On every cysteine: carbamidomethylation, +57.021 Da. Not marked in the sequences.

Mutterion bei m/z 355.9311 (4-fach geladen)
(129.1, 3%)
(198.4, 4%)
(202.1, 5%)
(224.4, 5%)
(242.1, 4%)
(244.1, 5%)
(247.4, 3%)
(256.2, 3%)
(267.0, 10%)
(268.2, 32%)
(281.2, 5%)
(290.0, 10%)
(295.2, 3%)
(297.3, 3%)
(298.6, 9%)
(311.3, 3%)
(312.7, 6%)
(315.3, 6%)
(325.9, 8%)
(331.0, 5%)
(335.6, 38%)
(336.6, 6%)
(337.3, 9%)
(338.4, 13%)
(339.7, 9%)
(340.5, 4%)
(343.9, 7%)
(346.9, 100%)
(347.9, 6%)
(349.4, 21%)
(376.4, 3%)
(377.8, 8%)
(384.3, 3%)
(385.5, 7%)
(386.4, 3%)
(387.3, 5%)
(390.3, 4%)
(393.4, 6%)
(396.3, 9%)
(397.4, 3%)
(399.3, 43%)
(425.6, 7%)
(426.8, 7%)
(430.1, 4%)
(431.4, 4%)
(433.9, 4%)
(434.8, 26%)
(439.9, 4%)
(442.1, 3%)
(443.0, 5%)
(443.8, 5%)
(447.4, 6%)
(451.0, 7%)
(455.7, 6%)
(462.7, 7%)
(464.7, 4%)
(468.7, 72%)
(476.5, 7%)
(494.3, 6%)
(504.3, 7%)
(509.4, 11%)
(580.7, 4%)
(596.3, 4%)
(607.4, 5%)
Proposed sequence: QREPLM(+15.99)DGPHPK 0.99
Elemental formula: C60H97N19O19S
Monoisotopic mass: 1419.6929 Da
Precursor error: +1.7 ppm
Bond coverage: 2 of 11
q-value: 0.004
Protein: DUF2188 domain-containing protein (NWMN_2406, A0A0H3KIU5)
Protein positions: 143-154
Order not fixed by the main ion series: Q1-L5, M6-H10, P11-K12
Annotation:
244.1: y2
268.2: y5(2+) or b2-17
396.3: b3-18
397.4: b3-18 13C
399.3: y7(2+)
434.8: b7-18(2+)

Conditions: The sample was taken from Staphylococcus aureus subsp. aureus str. Newman. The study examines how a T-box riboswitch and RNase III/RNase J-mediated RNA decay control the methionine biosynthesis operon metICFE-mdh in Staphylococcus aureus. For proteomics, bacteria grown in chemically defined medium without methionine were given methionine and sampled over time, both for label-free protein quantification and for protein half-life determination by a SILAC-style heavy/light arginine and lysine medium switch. Protease: trypsin. The experiment used CID for fragmentation. The fragment scans are low resolution (about ±0.5 m/z).